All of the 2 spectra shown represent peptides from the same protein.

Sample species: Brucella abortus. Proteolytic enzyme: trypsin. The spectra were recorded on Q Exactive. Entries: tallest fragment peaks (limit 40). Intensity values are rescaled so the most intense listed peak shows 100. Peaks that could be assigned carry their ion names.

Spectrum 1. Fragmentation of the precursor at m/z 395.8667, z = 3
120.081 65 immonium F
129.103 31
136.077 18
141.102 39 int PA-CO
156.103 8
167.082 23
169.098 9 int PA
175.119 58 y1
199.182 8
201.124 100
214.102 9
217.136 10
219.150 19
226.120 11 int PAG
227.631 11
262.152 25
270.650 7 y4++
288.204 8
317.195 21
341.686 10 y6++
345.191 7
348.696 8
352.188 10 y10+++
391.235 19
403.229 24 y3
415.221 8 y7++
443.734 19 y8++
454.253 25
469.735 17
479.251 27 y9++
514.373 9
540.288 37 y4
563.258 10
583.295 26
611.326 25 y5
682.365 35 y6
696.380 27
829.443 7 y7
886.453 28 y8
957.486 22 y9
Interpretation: MPAGFAAHLDR - 99%

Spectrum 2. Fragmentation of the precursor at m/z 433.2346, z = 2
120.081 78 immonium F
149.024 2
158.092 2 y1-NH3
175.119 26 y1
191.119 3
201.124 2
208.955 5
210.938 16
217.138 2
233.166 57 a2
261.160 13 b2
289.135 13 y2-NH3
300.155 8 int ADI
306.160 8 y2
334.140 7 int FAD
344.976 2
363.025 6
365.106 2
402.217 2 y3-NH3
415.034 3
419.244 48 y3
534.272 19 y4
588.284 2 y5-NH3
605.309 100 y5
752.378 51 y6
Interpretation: LFADIMR - 99%

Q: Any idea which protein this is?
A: DNA mismatch repair protein MutS (mutS, Q57FM9).

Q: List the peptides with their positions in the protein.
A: LFADIMR (186-192), MPAGFAAHLDR (428-438).

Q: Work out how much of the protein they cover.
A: 2%, that is 18 of 910 residues.